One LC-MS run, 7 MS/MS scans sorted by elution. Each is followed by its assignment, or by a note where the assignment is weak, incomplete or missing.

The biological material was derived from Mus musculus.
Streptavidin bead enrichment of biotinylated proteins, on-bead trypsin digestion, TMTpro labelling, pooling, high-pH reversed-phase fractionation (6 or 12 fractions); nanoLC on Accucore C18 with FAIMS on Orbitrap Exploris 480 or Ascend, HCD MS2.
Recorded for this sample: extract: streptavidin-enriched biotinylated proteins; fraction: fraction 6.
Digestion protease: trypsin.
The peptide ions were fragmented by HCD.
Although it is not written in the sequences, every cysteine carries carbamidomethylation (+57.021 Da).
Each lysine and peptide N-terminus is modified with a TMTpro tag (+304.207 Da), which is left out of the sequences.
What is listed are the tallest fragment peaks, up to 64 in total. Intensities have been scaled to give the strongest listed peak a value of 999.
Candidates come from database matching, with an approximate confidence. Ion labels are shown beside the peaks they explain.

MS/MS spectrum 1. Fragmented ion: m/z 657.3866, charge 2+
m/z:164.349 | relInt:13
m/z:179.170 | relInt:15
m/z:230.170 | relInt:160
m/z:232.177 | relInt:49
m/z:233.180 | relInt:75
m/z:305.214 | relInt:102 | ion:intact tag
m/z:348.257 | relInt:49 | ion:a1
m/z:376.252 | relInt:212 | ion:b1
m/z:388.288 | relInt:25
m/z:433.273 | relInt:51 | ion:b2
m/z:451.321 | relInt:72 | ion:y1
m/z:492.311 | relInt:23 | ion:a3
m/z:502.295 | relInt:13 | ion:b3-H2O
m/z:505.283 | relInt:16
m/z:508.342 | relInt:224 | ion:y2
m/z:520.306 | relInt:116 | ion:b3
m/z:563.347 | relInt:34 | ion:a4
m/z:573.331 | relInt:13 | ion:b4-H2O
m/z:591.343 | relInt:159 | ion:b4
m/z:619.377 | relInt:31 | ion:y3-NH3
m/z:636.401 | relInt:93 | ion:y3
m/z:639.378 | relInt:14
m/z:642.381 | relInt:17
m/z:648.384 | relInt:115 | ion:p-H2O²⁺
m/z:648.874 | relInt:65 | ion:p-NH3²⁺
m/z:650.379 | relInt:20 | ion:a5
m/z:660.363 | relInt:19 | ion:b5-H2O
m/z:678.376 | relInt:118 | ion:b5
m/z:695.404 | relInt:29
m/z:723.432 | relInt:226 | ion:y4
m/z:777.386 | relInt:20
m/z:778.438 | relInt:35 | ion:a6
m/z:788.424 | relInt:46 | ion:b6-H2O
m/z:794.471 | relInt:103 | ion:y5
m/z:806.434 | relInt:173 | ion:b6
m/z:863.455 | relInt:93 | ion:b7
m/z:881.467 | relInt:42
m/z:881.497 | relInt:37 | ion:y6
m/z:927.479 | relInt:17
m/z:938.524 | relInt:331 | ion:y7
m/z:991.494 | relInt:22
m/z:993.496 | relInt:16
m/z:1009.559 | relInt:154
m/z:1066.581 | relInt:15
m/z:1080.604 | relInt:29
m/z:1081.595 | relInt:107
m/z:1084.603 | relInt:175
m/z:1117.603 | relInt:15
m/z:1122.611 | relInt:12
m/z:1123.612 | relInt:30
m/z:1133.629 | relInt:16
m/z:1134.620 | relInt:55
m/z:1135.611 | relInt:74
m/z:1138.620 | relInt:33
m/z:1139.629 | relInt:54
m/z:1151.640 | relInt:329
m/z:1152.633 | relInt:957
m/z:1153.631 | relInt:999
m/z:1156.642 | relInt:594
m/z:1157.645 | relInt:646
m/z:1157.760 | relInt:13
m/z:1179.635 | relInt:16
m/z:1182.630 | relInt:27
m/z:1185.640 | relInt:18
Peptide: AGSASQGK
Reliability: firm
Error: -0.7 ppm
Intensity explained: 34%
From protein: G protein-regulated inducer of neurite outgrowth 1 (Gprin1, Q3UNH4)
Species: Mus musculus
Residues whose order the peaks leave open: none

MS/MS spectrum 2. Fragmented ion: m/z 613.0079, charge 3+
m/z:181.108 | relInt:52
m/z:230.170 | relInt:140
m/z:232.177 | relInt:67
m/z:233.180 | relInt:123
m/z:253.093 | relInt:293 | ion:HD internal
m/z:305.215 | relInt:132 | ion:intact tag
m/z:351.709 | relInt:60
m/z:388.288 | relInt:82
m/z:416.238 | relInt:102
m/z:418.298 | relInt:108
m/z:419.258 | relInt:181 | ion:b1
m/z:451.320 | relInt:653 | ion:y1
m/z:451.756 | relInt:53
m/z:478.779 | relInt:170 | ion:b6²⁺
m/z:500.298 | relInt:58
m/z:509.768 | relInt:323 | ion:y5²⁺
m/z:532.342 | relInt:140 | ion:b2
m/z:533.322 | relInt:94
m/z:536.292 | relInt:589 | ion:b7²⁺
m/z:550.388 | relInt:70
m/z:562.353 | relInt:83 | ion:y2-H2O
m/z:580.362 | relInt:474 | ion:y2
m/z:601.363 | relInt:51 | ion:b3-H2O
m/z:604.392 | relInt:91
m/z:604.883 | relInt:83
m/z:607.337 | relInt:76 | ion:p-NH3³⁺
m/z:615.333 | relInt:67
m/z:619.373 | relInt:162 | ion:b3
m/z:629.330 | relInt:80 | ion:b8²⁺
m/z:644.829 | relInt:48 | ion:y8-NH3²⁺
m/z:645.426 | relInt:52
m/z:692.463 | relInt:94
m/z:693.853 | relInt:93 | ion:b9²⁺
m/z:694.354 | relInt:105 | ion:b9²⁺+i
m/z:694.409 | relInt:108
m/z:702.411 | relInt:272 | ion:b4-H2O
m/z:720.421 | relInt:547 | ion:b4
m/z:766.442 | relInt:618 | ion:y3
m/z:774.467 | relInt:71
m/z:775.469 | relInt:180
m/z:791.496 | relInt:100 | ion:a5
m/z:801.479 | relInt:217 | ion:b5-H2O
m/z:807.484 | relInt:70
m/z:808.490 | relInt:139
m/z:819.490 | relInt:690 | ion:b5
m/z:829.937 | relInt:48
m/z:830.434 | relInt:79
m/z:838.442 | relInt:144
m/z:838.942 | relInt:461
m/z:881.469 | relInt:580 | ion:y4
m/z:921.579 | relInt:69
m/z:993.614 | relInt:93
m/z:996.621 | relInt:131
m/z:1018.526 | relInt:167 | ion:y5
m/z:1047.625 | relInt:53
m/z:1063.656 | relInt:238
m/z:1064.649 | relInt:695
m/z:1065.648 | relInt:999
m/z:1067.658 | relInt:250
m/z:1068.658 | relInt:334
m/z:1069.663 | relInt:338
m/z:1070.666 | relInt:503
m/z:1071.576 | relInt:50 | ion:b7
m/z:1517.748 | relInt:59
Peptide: NLSTVHDWEK
Reliability: firm
Error: -0.4 ppm
Intensity explained: 52%
From protein: Cytoplasmic dynein 2 heavy chain 1 (Dync2h1, Q45VK7)
Species: Mus musculus
Residues whose order the peaks leave open: none

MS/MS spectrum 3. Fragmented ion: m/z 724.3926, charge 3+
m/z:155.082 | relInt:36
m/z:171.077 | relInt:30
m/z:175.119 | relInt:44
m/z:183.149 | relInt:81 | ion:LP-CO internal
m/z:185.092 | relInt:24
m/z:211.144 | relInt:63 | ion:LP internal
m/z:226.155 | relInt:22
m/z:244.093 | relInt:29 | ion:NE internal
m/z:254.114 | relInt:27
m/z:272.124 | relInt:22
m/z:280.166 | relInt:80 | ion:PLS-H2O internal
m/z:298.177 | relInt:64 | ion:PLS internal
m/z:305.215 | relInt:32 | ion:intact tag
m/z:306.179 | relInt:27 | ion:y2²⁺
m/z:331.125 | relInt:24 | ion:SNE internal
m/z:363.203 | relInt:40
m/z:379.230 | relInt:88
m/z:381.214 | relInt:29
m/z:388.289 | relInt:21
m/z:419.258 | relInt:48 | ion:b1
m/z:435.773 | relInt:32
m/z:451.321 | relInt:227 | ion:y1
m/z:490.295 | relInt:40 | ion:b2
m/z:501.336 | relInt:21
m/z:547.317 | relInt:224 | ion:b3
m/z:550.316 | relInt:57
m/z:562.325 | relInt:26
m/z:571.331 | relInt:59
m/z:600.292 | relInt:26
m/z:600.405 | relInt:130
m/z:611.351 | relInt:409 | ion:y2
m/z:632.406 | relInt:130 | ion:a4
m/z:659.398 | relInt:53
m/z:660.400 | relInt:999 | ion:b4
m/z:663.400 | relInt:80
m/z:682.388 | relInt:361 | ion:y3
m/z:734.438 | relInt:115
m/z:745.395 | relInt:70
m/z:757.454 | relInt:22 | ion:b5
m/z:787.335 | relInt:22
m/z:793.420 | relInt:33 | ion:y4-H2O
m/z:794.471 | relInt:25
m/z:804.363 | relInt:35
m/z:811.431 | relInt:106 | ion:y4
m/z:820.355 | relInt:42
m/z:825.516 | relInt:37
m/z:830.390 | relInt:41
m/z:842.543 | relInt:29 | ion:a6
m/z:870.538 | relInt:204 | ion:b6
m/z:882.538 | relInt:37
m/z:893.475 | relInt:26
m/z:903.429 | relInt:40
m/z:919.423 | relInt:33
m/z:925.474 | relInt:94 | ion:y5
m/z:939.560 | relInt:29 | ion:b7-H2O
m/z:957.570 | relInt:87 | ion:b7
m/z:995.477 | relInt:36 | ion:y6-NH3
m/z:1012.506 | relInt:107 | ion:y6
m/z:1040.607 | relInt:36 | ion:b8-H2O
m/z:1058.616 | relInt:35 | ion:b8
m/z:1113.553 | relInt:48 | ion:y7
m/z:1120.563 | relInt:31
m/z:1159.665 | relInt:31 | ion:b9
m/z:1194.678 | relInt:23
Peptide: NAGLPLSTTSNEACK
Reliability: firm
Error: +0.5 ppm
Intensity explained: 72%
From protein: Tetratricopeptide repeat protein 38 (Ttc38, A3KMP2)
Species: Mus musculus
Residues whose order the peaks leave open: none

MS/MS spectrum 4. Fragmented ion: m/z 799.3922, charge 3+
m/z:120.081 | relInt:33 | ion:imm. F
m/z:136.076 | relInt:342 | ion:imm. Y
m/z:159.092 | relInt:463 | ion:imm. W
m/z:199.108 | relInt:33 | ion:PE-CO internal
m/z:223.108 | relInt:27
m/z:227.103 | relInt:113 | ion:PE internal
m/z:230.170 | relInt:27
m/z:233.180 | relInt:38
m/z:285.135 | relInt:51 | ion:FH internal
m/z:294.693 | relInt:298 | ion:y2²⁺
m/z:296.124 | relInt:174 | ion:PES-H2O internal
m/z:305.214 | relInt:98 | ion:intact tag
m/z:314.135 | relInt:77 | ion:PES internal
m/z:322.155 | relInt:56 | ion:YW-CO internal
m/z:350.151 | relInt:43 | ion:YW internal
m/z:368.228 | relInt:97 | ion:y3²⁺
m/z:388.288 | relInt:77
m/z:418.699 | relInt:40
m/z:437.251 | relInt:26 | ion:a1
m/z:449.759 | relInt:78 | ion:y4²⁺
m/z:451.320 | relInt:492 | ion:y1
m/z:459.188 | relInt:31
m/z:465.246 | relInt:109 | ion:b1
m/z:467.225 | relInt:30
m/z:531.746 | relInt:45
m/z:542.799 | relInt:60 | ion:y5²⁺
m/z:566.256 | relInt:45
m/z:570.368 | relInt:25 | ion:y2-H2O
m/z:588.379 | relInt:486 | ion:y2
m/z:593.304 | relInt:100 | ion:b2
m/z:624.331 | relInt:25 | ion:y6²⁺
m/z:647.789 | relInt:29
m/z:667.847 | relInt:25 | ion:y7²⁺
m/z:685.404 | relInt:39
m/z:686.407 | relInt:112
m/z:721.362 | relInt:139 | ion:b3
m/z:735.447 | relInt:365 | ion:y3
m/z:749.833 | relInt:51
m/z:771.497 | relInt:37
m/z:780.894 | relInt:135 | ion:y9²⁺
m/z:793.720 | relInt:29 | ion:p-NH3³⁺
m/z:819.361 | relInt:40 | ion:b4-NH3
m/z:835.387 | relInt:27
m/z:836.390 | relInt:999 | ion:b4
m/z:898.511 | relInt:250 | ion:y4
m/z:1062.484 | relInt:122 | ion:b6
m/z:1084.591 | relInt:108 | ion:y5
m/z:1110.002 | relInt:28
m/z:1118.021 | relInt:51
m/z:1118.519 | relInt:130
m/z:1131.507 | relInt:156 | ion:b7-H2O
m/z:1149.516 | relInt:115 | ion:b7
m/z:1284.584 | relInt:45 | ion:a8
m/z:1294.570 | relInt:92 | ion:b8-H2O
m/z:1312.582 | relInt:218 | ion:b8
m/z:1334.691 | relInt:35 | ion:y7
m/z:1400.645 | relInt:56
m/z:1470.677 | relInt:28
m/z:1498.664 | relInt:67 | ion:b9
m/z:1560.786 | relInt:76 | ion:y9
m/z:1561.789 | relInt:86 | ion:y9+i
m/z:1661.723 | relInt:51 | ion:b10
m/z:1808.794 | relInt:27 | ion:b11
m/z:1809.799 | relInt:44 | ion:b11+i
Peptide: CQQDPESYWYFHK
Reliability: firm
Error: -0.2 ppm
Intensity explained: 87%
From protein: MMS19 nucleotide excision repair protein homolog (Mms19, Q9D071)
Species: Mus musculus
Residues whose order the peaks leave open: P5-E6

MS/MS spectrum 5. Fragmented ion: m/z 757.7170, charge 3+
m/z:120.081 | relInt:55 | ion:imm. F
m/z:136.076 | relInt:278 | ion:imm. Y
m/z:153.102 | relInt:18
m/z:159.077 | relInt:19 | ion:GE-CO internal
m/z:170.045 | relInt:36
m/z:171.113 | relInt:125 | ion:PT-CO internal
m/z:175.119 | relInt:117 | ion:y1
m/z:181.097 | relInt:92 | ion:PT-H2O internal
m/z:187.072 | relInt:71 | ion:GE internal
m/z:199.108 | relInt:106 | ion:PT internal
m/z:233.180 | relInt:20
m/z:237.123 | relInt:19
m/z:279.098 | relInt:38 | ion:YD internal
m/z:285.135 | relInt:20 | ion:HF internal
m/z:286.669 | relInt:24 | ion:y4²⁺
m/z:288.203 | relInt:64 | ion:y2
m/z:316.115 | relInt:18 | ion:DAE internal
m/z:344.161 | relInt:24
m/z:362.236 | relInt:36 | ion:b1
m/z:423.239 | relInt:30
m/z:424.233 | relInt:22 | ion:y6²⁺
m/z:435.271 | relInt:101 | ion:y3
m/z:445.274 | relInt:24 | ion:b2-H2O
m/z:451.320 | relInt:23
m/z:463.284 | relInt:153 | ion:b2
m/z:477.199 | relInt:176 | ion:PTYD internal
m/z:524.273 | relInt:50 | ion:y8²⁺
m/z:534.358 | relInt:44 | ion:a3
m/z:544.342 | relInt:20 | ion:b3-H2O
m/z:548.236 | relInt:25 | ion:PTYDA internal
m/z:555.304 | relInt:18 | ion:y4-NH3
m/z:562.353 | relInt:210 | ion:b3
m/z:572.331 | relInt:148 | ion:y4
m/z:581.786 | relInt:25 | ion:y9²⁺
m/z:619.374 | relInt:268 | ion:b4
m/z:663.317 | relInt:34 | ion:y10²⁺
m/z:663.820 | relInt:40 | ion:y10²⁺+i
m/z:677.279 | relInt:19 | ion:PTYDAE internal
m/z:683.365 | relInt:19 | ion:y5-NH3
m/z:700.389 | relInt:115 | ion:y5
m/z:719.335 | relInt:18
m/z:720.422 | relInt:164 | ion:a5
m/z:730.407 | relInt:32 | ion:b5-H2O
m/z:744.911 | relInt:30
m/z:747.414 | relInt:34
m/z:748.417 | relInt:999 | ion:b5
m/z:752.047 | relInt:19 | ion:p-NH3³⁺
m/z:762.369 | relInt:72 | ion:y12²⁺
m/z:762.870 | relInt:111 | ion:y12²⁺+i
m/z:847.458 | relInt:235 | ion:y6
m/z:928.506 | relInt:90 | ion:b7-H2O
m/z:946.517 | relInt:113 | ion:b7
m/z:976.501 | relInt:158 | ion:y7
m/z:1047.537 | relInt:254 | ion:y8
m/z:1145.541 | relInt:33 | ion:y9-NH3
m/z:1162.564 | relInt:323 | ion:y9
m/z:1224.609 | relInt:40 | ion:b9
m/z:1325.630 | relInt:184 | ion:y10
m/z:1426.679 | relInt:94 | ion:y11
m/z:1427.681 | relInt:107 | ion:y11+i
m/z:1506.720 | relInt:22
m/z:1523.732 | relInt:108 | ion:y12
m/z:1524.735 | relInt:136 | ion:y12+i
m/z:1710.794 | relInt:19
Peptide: GTVGEPTYDAEFQHFLR
Reliability: firm
Error: -0.0 ppm
Intensity explained: 95%
From protein: Cytoplasmic dynein 1 heavy chain 1 (Dync1h1, Q9JHU4)
Species: Mus musculus
Residues whose order the peaks leave open: none

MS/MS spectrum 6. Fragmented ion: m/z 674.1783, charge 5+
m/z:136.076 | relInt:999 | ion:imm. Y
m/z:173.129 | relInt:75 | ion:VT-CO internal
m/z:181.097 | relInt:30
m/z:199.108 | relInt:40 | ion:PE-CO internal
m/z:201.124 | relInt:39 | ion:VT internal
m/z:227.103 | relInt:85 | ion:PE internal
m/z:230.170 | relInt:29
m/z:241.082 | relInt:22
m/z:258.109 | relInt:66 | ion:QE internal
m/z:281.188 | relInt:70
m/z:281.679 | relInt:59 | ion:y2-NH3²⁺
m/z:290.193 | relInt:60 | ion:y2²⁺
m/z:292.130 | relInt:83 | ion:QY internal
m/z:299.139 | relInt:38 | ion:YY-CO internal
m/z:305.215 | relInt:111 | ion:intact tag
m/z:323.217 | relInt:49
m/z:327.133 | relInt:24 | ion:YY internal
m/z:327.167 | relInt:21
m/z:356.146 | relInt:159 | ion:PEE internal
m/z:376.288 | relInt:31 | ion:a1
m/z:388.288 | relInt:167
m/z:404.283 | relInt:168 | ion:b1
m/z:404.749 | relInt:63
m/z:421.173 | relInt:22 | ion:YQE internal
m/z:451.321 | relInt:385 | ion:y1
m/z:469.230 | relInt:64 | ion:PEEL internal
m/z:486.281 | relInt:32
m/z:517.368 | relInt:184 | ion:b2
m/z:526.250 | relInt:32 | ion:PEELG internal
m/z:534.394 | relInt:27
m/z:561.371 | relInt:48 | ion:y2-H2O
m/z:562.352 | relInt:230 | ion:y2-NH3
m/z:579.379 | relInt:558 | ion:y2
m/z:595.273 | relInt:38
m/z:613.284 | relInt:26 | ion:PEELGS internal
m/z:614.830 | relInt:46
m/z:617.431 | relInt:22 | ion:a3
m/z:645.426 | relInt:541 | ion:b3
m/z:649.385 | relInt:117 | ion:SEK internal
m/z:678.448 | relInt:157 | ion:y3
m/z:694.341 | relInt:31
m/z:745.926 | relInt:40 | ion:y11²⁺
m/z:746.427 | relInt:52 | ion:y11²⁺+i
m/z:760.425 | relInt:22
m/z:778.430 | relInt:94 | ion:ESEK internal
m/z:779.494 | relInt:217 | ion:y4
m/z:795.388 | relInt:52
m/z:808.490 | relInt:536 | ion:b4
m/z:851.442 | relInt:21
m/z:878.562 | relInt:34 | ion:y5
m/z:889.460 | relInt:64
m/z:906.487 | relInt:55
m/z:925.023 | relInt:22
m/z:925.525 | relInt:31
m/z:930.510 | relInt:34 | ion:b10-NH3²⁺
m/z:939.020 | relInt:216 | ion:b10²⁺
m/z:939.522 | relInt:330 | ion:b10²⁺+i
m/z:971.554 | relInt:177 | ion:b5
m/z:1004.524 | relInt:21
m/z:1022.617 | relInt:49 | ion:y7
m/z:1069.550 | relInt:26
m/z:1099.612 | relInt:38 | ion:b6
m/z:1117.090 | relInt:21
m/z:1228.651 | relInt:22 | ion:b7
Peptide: VLQYYQESEKPEELGSVTVQK
Reliability: firm
Error: +0.3 ppm
Intensity explained: 87%
From protein: Mitochondrial carrier homolog 2 (Mtch2, Q791V5)
Species: Mus musculus
Residues whose order the peaks leave open: S8-K10, P11-L14, G15-S16

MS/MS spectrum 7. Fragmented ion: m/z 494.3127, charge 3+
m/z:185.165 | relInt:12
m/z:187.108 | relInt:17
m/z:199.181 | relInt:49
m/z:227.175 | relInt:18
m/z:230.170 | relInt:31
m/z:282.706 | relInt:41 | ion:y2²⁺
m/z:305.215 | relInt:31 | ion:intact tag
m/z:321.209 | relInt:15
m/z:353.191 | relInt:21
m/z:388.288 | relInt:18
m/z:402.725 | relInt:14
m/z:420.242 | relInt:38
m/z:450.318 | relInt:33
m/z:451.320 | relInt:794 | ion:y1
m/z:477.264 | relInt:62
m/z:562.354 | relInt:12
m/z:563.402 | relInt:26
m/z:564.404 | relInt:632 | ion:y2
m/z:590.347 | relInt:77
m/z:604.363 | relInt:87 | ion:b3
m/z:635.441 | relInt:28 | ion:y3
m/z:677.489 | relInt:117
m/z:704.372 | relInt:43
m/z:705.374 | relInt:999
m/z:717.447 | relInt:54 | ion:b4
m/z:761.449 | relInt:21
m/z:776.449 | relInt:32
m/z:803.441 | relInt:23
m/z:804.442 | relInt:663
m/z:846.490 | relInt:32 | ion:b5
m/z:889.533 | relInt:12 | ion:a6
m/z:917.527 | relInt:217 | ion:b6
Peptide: IADIEALK
Reliability: tentative
Competing matches: GELLEAIK, speculative